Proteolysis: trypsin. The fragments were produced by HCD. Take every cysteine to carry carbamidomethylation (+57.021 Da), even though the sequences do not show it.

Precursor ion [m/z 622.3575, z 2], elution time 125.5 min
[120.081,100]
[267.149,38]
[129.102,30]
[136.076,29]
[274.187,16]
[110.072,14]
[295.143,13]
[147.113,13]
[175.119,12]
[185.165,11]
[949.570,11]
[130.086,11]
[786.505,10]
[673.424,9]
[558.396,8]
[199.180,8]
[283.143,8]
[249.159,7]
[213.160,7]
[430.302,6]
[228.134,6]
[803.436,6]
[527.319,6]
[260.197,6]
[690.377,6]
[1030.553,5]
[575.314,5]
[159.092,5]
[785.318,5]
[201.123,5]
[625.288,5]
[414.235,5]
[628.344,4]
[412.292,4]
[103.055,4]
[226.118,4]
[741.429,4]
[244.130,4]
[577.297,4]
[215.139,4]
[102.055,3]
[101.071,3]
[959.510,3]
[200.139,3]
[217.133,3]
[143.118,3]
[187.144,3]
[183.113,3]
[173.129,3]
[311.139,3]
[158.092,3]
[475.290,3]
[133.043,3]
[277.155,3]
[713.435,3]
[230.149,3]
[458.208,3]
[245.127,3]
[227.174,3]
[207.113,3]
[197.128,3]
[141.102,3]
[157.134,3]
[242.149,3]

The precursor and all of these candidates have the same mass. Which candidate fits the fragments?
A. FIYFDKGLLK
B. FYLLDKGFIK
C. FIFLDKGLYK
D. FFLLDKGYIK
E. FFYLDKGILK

The answer is E. The number of matched b and y ions is 5 for A, 3 for B, 1 for C, 5 for D and 10 for E.

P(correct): 99%
Fragment assignments:
m/z 147.113: y1
m/z 260.197: y2
m/z 430.302: y4
m/z 558.396: y5
m/z 673.424: y6
m/z 786.505: y7
m/z 949.570: y8
m/z 475.290: y8++
m/z 295.143: b2
m/z 458.208: b3
m/z 129.102: y1-H2O
m/z 130.086: y1-NH3
m/z 412.292: y4-H2O
m/z 267.149: a2
m/z 199.180: internal-IL-CO
m/z 227.174: internal-IL
m/z 244.130: internal-DK
m/z 249.159: internal-YL-CO
m/z 277.155: internal-YL
m/z 283.143: internal-FY-CO
m/z 311.139: internal-FY
m/z 414.235: internal-LDKG
m/z 120.081: Imm-F
m/z 136.076: Imm-Y